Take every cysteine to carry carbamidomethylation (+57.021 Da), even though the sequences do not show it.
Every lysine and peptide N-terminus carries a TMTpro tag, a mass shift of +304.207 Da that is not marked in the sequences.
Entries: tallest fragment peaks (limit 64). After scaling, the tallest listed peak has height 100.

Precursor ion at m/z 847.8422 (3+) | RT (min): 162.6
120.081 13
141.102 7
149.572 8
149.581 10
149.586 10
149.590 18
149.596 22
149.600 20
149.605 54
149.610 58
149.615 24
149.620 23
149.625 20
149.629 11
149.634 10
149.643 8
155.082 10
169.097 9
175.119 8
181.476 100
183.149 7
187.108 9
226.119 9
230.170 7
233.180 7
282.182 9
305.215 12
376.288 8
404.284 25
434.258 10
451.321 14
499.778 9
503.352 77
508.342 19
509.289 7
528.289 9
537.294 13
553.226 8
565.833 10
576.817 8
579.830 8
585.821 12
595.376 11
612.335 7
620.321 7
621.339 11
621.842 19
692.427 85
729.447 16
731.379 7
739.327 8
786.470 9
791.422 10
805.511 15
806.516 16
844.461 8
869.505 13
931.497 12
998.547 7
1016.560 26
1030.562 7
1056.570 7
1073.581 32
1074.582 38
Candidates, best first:
1. VVPEGTEGPALLGLVLPSGK, probability 99%
Modified residues: only the fixed ones
Chemical formula: C104[13C]14H199N23[15N]4O33
Calculated monoisotopic mass: 2540.5075 Da
Precursor mass error: -1.1 ppm
Bonds covered: 11 of 19
Source protein: Erythrocyte membrane protein band 4.1 like 1 (Epb41l1, E9PV14)
Protein positions: 1045-1064
Species: Mus musculus
Observed mass: 2540.505 Da
Fragment matches: internal GPA = 226.119; internal PAL = 282.182; whole tag = 305.215; a_1 = 376.288; b_1 = 404.284; y_1 = 451.321; b_2 = 503.352; y_2 = 508.342; y_3 = 595.376; y_4 = 692.427; b_4 = 729.447; b_5 = 786.470; y_5 = 805.511; b_6-H2O = 869.505; b_7-H2O = 998.547; b_7 = 1016.560; b_8 = 1073.581; b_8 13C = 1074.582

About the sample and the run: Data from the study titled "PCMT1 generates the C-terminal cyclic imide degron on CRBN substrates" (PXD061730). The study covers Homo sapiens and Mus musculus. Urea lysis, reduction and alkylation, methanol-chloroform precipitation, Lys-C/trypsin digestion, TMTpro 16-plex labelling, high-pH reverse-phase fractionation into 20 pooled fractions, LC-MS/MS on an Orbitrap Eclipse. Sample conditions: run type: fraction series; material: hippocampus; tmt channels: wild type and Crbn knockout mice (4 each); fraction: 4. The digesting enzyme was trypsin. Acquisition: HCD on Orbitrap Eclipse.